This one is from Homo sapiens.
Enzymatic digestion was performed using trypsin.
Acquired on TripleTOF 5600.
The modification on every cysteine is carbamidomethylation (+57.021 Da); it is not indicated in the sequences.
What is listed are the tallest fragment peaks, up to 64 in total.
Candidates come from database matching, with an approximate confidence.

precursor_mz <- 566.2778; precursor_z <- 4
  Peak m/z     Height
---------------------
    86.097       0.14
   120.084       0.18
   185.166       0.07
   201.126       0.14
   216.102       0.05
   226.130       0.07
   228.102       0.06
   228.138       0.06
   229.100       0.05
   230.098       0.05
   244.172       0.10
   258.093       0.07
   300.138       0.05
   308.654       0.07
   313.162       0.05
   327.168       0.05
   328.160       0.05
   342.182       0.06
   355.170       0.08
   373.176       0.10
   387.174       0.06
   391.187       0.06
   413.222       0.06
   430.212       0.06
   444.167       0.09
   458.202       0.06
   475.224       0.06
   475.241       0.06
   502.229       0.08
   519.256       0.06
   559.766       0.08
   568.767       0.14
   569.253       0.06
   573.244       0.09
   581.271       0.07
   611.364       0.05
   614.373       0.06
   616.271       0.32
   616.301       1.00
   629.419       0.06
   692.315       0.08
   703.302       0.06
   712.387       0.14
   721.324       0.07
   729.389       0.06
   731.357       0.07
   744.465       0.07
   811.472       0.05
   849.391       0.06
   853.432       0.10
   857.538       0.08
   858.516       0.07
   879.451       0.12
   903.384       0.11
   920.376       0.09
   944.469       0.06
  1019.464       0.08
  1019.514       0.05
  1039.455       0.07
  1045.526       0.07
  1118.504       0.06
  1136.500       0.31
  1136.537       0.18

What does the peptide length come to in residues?
Peptide length = 20 residues.

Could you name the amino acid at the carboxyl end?
Lysine, i.e. K.

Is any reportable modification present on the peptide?
No modification to report.

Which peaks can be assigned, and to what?
ion	m/z
y3	391.19
y4	519.26
y5	616.30
y5 2+	308.65
y6	729.39
y8	944.47
y9	1045.53
b2	228.14
b3	342.18
b4	413.22
b5	573.24
b8	920.38
b9	1019.46
y3-H2O	373.18
y4-NH3	502.23
y5-NH3 2+	300.14
b6-NH3	703.30
b8-NH3	903.38
L/I immonium	86.10
F immonium	120.08

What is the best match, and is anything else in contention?
1. INNACFEAVVVTNTIPQEDK: strong, 90%

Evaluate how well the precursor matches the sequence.
Against the calculated m/z of 566.2822, the error is -7.8 ppm.

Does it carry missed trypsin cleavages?
No missed cleavages.

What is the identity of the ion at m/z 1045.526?
The annotation at m/z 1045.526 is y9, which stands for the last 9 residues (TNTIPQEDK), charge 1+.